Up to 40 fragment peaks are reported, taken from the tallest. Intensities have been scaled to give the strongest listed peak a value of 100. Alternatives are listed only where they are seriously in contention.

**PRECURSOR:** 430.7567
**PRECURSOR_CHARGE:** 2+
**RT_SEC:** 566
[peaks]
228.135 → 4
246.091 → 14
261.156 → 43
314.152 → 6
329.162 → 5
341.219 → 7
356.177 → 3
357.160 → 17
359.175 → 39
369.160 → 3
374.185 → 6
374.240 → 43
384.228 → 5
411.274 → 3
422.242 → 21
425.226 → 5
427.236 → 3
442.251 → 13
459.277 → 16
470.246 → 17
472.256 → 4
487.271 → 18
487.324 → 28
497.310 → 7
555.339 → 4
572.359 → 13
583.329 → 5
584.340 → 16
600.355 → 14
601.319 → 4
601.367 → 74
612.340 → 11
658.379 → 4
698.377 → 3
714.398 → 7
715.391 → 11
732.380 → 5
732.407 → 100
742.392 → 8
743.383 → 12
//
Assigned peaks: 261.16 y3; 374.24 y4; 487.32 y5; 601.37 y6; 732.41 y7; 374.19 b3; 487.27 b4; 600.36 b5; 714.40 b7; 584.34 y6-NH3; 356.18 b3-H2O; 357.16 b3-NH3; 470.25 b4-NH3; 583.33 b5-NH3; 459.28 a4; 572.36 a5; 422.24 precursor-NH3(2+); 228.14 internal NL; 246.09 internal MN; 341.22 internal NLL; 359.18 internal MNL; 472.26 internal MNLL
Candidates:
  KMNLLGGK, probability 90%
  KMNLIGGK, probability 10%
I/L variants: identical fragment masses.
Calculated mass: 859.4950 Da
Error: +4.5 ppm
Backbone bonds with an ion: 6 of 7
Observed mass: 859.499 Da
Order taken from the database: none

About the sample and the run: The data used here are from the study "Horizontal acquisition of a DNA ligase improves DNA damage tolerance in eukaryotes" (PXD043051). Sample source (organism): Adineta vaga. Experimental condition: material: whole animal soluble protein extract. The sample was digested using trypsin. Measured on timsTOF Pro.